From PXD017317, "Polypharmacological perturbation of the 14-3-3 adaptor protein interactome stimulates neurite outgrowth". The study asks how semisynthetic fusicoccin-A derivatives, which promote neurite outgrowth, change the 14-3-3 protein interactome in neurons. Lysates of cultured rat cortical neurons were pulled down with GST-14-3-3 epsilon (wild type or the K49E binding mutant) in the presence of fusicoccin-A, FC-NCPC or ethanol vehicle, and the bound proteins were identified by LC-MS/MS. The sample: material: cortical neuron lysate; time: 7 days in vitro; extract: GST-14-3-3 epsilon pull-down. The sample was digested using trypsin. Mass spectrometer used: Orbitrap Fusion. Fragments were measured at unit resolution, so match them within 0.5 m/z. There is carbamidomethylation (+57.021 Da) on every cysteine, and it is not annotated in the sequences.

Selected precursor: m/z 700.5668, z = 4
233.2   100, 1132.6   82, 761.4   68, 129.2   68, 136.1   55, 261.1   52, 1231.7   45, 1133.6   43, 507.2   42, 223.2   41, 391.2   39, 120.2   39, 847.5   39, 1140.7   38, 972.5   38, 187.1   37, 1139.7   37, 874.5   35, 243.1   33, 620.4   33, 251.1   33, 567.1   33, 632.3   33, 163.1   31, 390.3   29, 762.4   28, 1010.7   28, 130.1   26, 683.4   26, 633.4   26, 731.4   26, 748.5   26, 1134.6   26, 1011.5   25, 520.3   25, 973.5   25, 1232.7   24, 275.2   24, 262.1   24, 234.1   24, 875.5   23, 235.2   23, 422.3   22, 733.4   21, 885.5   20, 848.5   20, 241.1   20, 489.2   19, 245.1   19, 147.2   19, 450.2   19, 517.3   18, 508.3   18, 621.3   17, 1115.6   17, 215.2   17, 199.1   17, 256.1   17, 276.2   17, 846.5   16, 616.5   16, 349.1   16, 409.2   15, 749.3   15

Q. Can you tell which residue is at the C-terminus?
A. Lysine (K)

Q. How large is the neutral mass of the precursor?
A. 2798.238 Da; that is (m/z − 1.00728) times 4.

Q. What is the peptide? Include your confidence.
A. KIGSMDELEEGESYVCSSDNFFKK
Probability: 0.99

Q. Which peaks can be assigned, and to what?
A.
ion	m/z
F immonium	120.2
y1-H2O	129.2
Y immonium	136.1
y1	147.2
y2	275.2
y3	422.3
b5	517.3
b10²⁺ or y9²⁺	567.1
y10²⁺	616.5
b6	632.3
y5	683.4
a7	733.4
b7	761.4
b7+i	762.4
b8	874.5
b8+i	875.5
y7	885.5
y8	972.5
y8+i	973.5
b10-NH3 or y9-NH3	1115.6
y9 or b10	1132.6
y10	1231.7
y10+i	1232.7

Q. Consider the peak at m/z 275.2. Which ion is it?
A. mz=275.2; ion=y2; description=the last 2 residues (KK), charge 1+